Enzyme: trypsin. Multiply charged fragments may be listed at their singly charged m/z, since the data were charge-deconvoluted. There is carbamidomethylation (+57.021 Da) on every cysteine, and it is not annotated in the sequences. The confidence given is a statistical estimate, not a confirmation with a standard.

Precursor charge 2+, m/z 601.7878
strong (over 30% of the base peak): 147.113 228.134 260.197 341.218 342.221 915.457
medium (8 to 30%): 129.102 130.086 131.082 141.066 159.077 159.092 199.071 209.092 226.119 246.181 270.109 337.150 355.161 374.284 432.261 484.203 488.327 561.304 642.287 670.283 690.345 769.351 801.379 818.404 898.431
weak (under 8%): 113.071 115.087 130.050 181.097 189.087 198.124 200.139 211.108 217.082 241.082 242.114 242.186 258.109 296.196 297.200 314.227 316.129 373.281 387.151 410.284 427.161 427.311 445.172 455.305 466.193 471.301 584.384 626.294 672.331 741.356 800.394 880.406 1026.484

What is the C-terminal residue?
Lysine (K)

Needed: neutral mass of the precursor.
Multiplying (m/z − 1.00728) by 2 gives a neutral mass of 1201.561 Da.

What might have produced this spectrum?
ASEPQEEWVK
Match confidence: firm, 99%

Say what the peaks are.
* 129.10 = y1-H2O
* 130.09 = y1-NH3
* 131.08 = a2
* 141.07 = b2-H2O
* 147.11 = y1
* 159.08 = b2
* 159.09 = imm W
* 189.09 = SE-CO internal
* 198.12 = PQ-CO internal
* 199.07 = SE-H2O internal
* 217.08 = SE internal
* 226.12 = PQ internal
* 246.18 = y2
* 258.11 = QE internal
* 270.11 = b3-H2O
* 316.13 = EW internal
* 337.15 = EPQ-H2O internal
* 355.16 = EPQ internal
* 387.15 = QEE internal
* 427.16 = EEW-H2O internal
* 432.26 = y3
* 445.17 = EEW internal
* 484.20 = EPQE internal
* 561.30 = y4
* 670.28 = PQEEW internal
* 672.33 = y5-H2O
* 690.35 = y5
* 769.35 = PQEEWV internal
* 800.39 = y6-H2O
* 801.38 = y6-NH3
* 818.40 = y6
* 898.43 = y7-NH3
* 915.46 = y7
* 1026.48 = y8-H2O

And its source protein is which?
Uncharacterized protein C05D11.1-like (LOC118273517, A0A9R0EU95, Spodoptera frugiperda), residues 239 to 248 (shared; other genes: 1).

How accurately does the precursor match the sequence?
The calculated m/z comes out at 601.7880, for an error of -0.4 ppm.

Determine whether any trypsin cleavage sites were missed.
The peptide contains none.